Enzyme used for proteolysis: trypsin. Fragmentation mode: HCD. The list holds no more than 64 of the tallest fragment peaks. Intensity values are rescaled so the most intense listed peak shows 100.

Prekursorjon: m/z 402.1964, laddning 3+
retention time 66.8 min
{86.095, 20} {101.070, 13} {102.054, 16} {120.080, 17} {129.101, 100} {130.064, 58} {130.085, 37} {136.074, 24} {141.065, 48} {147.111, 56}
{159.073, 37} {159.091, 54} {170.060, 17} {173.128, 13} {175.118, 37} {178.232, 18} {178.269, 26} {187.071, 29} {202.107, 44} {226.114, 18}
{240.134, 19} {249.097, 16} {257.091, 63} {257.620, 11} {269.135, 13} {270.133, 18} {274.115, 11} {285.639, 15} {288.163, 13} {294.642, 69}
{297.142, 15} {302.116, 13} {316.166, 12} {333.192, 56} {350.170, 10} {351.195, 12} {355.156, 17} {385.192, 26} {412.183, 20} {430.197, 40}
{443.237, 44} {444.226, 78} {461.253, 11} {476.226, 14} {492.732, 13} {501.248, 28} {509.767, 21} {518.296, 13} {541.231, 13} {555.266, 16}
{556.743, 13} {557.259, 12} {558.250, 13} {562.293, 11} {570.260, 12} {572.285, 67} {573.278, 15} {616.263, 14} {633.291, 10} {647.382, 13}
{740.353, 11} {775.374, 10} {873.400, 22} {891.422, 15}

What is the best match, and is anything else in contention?
1) GEKDWQQWK	0.99

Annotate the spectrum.
101.070 Imm-Q, 102.054 Imm-E, 129.101 y_1-H2O, 130.085 y_1-NH3, 147.111 y_1, 159.091 Imm-W, 187.071 b_2, 316.166 y_2-NH3, 333.192 y_2, 412.183 b_4-H2O, 430.197 b_4, 443.237 y_3-H2O, 444.226 y_3-NH3, 461.253 y_3, 501.248 y_7-NH3^2, 509.767 y_7^2, 572.285 y_4-NH3, 616.263 b_5, 775.374 y_5, 873.400 y_6-NH3

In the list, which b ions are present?
b2, b4 and b5.